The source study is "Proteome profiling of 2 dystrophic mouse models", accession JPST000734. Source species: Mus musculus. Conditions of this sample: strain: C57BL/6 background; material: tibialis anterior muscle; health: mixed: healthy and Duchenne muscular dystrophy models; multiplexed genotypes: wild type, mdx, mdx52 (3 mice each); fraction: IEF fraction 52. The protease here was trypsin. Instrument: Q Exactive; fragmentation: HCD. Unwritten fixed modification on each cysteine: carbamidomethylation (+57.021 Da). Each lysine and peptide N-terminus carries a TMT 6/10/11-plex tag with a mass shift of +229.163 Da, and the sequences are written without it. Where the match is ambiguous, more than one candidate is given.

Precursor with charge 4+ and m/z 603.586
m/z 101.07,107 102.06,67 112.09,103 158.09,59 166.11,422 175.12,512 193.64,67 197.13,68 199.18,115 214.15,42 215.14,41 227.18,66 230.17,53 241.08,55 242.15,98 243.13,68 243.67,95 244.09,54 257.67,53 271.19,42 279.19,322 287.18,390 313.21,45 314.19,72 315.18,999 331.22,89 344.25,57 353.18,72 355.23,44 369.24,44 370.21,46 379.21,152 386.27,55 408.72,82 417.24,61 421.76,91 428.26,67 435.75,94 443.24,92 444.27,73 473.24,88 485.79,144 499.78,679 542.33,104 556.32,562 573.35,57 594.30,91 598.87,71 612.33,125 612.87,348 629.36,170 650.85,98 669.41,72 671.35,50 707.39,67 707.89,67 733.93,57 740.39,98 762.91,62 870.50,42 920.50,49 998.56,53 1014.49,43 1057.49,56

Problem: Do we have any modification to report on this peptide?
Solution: No, there is none to report.

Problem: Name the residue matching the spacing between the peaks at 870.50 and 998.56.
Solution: Peak-to-peak difference 128.06; matches glutamine (Q), residue mass 128.06.

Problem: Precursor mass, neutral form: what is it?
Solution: 2410.315 Da, the result of (m/z minus 1.00728) times 4.

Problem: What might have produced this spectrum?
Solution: RQDQLQLLIEEQDLERR
Assignment confidence: almost certain, 99%

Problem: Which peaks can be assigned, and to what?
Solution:
- 175.12: y1
- 331.22: y2
- 166.11: y2 2+
- 573.35: y4
- 287.18: y4 2+
- 408.72: y6 2+
- 473.24: y7 2+
- 594.30: y9 2+
- 650.85: y10 2+
- 707.39: y11 2+
- 386.27: b1
- 193.64: b1 2+
- 257.67: b2 2+
- 629.36: b3
- 315.18: b3 2+
- 379.21: b4 2+
- 870.50: b5
- 435.75: b5 2+
- 998.56: b6
- 499.78: b6 2+
- 556.32: b7 2+
- 612.87: b8 2+
- 669.41: b9 2+
- 733.93: b10 2+
- 158.09: y1-NH3
- 313.21: y2-H2O
- 314.19: y2-NH3
- 443.24: y3-NH3
- 671.35: y5-NH3
- 1057.49: y8-NH3
- 762.91: y12-NH3 2+
- 612.33: b3-NH3
- 740.39: b4-NH3
- 370.21: b4-H2O 2+
- 199.18: int. LL-CO
- 214.15: int. QL-CO
- 215.14: int. IE-CO
- 227.18: int. LL
- 242.15: int. QL
- 243.13: int. IE
- 244.09: int. QD
- 355.23: int. LQL
- 101.07: imm. Q
- 102.06: imm. E
- 112.09: imm. R-NH3
- 230.17: tag ion
- 707.89: y11 2+ isotope

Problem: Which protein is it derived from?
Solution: EH domain-binding protein 1-like protein 1 (Ehbp1l1, Q99MS7), residues 1614 to 1630.

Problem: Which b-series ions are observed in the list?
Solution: b1, b2, b3, b4, b5, b6, b7, b8, b9 and b10.

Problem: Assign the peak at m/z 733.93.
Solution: The ion b10 2+ accounts for m/z 733.93: the first 10 residues (RQDQLQLLIE), charge 2+.